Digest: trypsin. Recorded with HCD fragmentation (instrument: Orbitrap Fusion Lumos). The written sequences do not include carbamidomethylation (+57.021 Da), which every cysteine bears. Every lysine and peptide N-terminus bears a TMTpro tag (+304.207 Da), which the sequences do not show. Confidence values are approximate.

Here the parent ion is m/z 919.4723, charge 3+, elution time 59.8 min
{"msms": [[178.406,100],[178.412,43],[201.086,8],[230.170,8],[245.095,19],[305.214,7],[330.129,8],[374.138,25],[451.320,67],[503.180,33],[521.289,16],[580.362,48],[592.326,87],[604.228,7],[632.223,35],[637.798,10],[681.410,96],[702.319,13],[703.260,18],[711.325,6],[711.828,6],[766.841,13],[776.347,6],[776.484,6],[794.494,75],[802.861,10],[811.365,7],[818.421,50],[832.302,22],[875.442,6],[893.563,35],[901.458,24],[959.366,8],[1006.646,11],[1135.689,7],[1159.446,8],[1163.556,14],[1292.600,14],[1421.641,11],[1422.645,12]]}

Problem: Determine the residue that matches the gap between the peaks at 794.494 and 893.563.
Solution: The residue matching the gap of 99.069 is valine (V), residue mass 99.068.

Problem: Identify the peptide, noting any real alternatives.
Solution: SEAPETPM[+15.9949]EEEAELVLTEK [99%]

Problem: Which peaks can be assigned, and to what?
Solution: int EA at 201.086; int PM[+15.9949] at 245.095; tag ion at 305.214; int EEA at 330.129; int PM[+15.9949]E at 374.138; y1+ at 451.320; int PM[+15.9949]EE at 503.180; b2+ at 521.289; y2+ at 580.362; b3+ at 592.326; int PM[+15.9949]EEE at 632.223; y3+ at 681.410; int PM[+15.9949]EEEA at 703.260; y4-H2O+ at 776.484; y4+ at 794.494; b5+ at 818.421; y5+ at 893.563; b6-H2O+ at 901.458; y6+ at 1006.646; y7+ at 1135.689; b8+ at 1163.556; b9+ at 1292.600; b10+ at 1421.641; b10+ M+1 at 1422.645

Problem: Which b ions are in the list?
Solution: b2, b3, b5, b8, b9 and b10.

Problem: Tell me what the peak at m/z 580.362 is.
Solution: It is y2+ at m/z 580.362: the last 2 residues (EK), charge 1+.